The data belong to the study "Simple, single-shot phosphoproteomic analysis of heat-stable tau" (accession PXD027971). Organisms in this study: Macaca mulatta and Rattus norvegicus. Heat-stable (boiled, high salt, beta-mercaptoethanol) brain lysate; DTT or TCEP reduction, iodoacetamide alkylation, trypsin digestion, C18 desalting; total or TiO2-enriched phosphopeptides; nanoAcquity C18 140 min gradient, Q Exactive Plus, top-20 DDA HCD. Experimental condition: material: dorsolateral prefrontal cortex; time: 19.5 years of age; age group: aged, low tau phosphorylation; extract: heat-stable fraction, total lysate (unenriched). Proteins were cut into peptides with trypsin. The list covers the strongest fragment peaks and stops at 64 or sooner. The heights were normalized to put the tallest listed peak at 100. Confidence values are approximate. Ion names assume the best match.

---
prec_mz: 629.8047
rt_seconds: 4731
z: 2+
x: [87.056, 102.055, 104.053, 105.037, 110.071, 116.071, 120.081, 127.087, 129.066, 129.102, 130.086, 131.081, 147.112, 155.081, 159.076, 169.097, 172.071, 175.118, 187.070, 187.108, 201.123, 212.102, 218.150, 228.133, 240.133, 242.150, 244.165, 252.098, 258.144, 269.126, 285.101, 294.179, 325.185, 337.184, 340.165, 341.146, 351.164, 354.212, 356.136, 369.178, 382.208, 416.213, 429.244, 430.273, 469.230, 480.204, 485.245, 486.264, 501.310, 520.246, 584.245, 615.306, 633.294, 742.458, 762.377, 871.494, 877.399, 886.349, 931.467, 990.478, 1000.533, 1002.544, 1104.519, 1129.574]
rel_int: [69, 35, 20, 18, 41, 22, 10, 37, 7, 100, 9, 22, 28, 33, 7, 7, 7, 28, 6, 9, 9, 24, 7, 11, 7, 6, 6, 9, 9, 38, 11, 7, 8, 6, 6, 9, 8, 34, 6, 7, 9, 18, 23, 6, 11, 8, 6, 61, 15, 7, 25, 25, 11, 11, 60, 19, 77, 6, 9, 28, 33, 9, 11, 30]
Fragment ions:
imm(N) 87.056
imm(E) 102.055
imm(F) 120.081
a2 127.087
y1-H2O 129.102
y1-NH3 130.086
y1 147.112
b2 155.081
y2-NH3 201.123
y2 218.150
b3-NH3 252.098
b3 269.126
PNL internal 325.185
a4 354.212
b4 382.208
y4 429.244
b5-NH3 480.204
y5 486.264
y6 615.306
y7 762.377
y8 877.399
y9 990.478
y10 1104.519
Putative peptide: GPNLDFEGPNAK (99%)
Modifications: none; Theoretical neutral mass: 1257.5990 Da; Precursor error: -3.3 ppm; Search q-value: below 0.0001; Measured neutral mass: 1257.595 Da; Order not fixed by the main ion series: G1-P2, P9-N10